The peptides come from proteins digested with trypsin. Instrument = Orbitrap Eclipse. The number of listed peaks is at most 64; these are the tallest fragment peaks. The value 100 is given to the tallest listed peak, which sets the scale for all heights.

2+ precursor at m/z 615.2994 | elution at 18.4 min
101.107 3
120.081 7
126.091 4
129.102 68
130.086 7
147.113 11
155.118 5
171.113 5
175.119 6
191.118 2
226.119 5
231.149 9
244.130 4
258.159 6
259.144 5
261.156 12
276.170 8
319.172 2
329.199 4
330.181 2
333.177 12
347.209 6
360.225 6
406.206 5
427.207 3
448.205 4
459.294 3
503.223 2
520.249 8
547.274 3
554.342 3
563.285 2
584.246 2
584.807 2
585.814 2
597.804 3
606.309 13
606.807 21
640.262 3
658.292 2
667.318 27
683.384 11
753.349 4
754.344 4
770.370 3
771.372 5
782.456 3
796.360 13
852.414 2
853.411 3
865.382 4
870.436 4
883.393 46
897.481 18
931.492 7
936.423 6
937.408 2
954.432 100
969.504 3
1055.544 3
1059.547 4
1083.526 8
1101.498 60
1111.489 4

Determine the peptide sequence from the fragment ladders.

Neutral precursor mass: 1228.584 Da, from m/z 615.2994 at charge 2+.

Series: y; read from: C-terminus; start: water plus a proton (19.018):
y1 175.119: +156.101 = R
y3 319.172: +144.053 = maybe G + S; order not shown
y4 406.206: +87.034 = S
y5 520.249: +114.043 = N
y6 667.318: +147.069 = F
y7 796.360: +129.042 = E
y8 883.393: +87.033 = S
y9 954.432: +71.039 = A
y10 1101.498: +147.066 = F
End of the y ladder to MH+: 128.09 = K

Stepping through the b ions from the N-terminus, beginning from a proton (1.007):
b2 276.170: +275.163 = maybe F + K; order not shown
b3 347.209: +71.039 = A
b5 563.285: +216.076 = maybe D + T, or E + S; order not shown

Sequence with mass gaps: KFASEFNS<144.053>R.

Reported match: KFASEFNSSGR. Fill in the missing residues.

SG weighs 144.053, for the gap of 144.053.
Total: 1228.584 Da calculated, 1228.584 Da from the precursor.

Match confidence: confident, 99%
Annotated peaks:
101.107: a1
120.081: imm. F
175.119: y1
258.159: b2-H2O
259.144: b2-NH3
276.170: b2
319.172: y3
329.199: b3-H2O
330.181: b3-NH3
347.209: b3
406.206: y4
503.223: y5-NH3
520.249: y5
563.285: b5
667.318: y6
796.360: y7
865.382: y8-H2O
883.393: y8
936.423: y9-H2O
937.408: y9-NH3
954.432: y9
1101.498: y10